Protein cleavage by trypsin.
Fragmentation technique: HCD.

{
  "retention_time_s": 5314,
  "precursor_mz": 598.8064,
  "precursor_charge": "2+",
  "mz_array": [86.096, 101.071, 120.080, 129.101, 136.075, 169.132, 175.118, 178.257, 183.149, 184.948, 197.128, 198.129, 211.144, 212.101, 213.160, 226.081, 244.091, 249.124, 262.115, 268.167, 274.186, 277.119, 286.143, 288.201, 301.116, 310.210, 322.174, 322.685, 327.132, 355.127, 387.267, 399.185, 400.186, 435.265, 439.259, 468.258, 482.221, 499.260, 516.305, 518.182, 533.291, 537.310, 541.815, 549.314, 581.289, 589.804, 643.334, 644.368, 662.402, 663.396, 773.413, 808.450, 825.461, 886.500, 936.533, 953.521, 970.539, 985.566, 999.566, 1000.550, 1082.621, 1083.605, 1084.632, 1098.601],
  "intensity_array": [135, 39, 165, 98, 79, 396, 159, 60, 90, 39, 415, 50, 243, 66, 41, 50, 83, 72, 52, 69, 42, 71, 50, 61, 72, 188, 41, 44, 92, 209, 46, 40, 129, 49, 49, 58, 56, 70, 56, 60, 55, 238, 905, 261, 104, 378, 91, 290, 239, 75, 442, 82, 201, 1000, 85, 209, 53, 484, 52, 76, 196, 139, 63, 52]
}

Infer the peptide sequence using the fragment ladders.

Precursor (2+) at m/z 598.8064: neutral mass 1195.598 Da.

y ladder as read from the C-terminus, with water plus a proton (19.018) as the base:
y1 175.118: +156.100 = R
y2 288.201: +113.083 = L/I
y3 435.265: +147.064 = F
y4 549.314: +114.049 = N
y5 662.402: +113.088 = L/I
y6 825.461: +163.059 = Y
y7 953.521: +128.060 = Q
Intact peptide (MH+) less the final y ion: 243.08 = a gap, perhaps D + Q, or E + N, or G + W

That gives <243.08>QYLNFLR; these steps do not settle the rest. I and L are not distinguished.

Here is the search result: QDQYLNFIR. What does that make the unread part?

QD accounts for the 243.08 gap (calc. 243.086).
The peptide's calculated mass is 1195.599 Da.

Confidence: near certain, 99%
Peak identities: Imm-L/I = 86.096, a1 = 101.071, Imm-F = 120.080, Imm-Y = 136.075, y1 = 175.118, b2-H2O = 226.081, b2 = 244.091, y2 = 288.201, b3-NH3 = 355.127, y3 = 435.265, b4-NH3 = 518.182, y4 = 549.314, precursor-H2O²⁺ = 589.804, y5 = 662.402, y6-NH3 = 808.450, y6 = 825.461, y7 = 953.521